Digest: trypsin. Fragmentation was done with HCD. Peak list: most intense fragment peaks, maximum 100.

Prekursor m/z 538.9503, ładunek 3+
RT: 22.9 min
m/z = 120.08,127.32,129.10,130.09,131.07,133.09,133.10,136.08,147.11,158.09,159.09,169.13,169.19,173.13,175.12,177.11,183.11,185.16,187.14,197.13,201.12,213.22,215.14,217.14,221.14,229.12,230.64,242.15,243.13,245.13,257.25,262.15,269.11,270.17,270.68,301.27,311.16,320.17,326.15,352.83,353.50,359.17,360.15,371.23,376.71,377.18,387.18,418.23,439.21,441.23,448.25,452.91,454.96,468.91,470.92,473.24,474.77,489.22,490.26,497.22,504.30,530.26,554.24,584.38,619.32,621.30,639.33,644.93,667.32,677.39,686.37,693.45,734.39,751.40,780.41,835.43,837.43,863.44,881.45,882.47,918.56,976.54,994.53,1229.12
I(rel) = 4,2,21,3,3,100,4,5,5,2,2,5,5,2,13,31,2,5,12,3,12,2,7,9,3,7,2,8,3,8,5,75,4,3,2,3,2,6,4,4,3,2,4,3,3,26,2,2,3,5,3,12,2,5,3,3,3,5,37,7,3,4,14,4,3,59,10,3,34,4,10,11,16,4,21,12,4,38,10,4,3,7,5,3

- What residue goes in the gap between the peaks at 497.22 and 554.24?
  Spacing 57.02 -> glycine (G), residue mass 57.02.

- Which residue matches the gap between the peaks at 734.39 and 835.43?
  Delta = 101.04; match: threonine (T) (residue mass 101.05).

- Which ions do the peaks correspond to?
  158.09: y1-NH3
175.12: y1
187.14: int IT-CO
197.13: int IT-H2O
201.12: a2
215.14: int IT
229.12: b2
245.13: y2-NH3
262.15: y2
269.11: int MH
311.16: y5(2+)
359.17: y3-H2O
360.15: b3
377.18: y3
439.21: int LMHG
441.23: b8(2+)
473.24: y4-NH3
474.77: y8(2+)
490.26: y4
497.22: b4
554.24: b5
621.30: y5
639.33: a6
667.32: b6
734.39: y6
780.41: b7
835.43: y7
863.44: b8-H2O
881.45: b8
976.54: b9-H2O
994.53: b9

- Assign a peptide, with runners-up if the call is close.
  DLMHGLITLMLDSR
Match confidence: 99%

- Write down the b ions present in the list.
  b2, b3, b4, b5, b6, b7, b8 and b9.

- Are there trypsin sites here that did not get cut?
  No site was missed.